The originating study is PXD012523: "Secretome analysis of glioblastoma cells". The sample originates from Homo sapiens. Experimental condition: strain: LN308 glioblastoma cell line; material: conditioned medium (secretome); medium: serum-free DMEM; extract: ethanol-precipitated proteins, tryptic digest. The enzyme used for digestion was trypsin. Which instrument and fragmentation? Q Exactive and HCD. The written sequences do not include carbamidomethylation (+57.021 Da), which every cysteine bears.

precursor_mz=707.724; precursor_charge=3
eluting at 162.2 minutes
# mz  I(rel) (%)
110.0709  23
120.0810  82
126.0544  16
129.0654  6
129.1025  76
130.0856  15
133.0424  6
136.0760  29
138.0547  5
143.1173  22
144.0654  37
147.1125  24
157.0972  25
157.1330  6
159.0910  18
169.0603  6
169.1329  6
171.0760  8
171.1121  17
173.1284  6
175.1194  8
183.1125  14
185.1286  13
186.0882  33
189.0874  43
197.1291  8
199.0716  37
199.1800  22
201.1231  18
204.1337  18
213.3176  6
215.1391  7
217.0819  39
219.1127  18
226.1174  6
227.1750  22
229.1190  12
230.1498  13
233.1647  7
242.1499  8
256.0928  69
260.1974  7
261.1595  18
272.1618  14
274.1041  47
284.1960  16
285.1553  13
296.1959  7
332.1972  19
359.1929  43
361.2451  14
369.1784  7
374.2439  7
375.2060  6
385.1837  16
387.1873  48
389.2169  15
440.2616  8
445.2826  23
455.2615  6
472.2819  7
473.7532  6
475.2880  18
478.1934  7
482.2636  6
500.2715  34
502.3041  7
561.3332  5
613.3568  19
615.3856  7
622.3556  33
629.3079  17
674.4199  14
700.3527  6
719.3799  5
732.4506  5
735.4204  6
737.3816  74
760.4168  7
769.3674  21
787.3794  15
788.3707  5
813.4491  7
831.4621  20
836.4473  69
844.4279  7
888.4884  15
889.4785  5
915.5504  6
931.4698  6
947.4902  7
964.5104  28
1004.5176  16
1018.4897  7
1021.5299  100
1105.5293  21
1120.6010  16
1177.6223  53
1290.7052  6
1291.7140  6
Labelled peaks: {"y1+": 147.1125, "y2+": 260.1974, "y3+": 361.2451, "y4+": 475.2880, "y5+": 622.3556, "y6+": 737.3816, "y7+": 836.4473, "y8+": 964.5104, "y9+": 1021.5299, "y10+": 1120.6010, "y11+": 1177.6223, "y12+": 1290.7052, "b2+": 217.0819, "b3+": 274.1041, "b4+": 387.1873, "b5+": 500.2715, "b6+": 613.3568, "b7+": 760.4168, "b8+": 831.4621, "y1-H2O+": 129.1025, "y1-NH3+": 130.0856, "y8-NH3+": 947.4902, "y8-H2O++": 473.7532, "b2-H2O+": 199.0716, "b3-H2O+": 256.0928, "b4-H2O+": 369.1784, "b5-H2O+": 482.2636, "b8-H2O+": 813.4491, "a2+": 189.0874, "a4+": 359.1929, "internal GI-CO": 143.1173, "internal GV": 157.0972, "internal AI-CO": 157.1330, "internal GI": 171.1121, "internal AI": 185.1286, "internal GQ": 186.0882, "internal TL-H2O": 197.1291, "internal IL-CO": 199.1800, "internal TL": 215.1391, "internal FA": 219.1127, "internal IL": 227.1750, "internal IF-CO": 233.1647, "internal AIG": 242.1499, "internal IF": 261.1595, "internal TGI": 272.1618, "internal GIL": 284.1960, "internal VGQ": 285.1553, "internal IFA": 332.1972, "internal LIF": 374.2439, "internal FAIG": 389.2169, "internal LIFA": 445.2826, "internal DFNT": 478.1934, "immonium F": 120.0810, "y12+ 13C": 1291.7140}
Likeliest peptide: DTGILIFAIGVGQVDFNTLK
Probability correct: 0.99
Other candidates: none found
PTMs: none; Theoretical neutral mass: 2120.1518 Da; Intensity explained: 74%; Bonds covered: 18 of 19; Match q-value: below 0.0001; Protein match: Matrilin-2 (MATN2, O00339); Protein positions: 186-205; Organism: Homo sapiens; Precursor neutral mass: 2120.150 Da; Stretches of unproven order: D1-T2